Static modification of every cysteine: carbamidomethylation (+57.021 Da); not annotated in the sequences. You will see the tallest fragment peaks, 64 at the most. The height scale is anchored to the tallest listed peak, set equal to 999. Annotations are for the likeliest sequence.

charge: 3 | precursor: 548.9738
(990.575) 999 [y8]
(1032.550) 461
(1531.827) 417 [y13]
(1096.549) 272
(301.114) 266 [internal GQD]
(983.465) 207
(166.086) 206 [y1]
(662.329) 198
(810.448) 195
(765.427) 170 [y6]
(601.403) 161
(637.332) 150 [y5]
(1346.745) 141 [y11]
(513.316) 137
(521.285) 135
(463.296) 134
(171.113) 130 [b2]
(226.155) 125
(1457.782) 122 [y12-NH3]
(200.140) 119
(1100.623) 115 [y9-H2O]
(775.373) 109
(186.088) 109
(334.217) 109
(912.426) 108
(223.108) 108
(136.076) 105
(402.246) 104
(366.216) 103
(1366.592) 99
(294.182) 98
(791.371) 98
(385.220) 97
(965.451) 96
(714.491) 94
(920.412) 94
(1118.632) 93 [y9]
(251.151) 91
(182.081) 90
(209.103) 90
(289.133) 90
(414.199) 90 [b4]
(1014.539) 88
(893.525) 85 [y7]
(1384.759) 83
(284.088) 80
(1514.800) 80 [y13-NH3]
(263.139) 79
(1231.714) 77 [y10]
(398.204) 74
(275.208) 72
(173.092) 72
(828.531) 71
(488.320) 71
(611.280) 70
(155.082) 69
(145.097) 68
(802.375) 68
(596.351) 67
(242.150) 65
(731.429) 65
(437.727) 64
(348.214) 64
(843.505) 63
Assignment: IGQDIQPKKDVTRF
Confidence: 99%
Other possibilities: n/a
Molecular formula: C73H121N21O22 | Calculated monoisotopic mass: 1643.8995 Da | Bond coverage: 10 of 13 | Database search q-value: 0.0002 | Protein: Large ribosomal subunit protein eL8 (rpl-7A, Q966C6) | Protein positions: 42-55 | Cleavage: one end was not made by the enzyme

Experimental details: Species of origin: Caenorhabditis elegans. Experimental condition: strain: syp-4::ha(ie29); gfp::cosa-1(meIs8); genotype: HA-tagged SYP-4, GFP-tagged COSA-1; material: meiotic nuclei from germline; time: young adult (48 hours after L1); medium: peptone-enriched nematode growth medium with E. coli OP50; treatment: bait: anti-HA antibody (SYP-4::HA); extract: anti-HA immunoprecipitation, in-gel digestion. Protease used: chymotrypsin.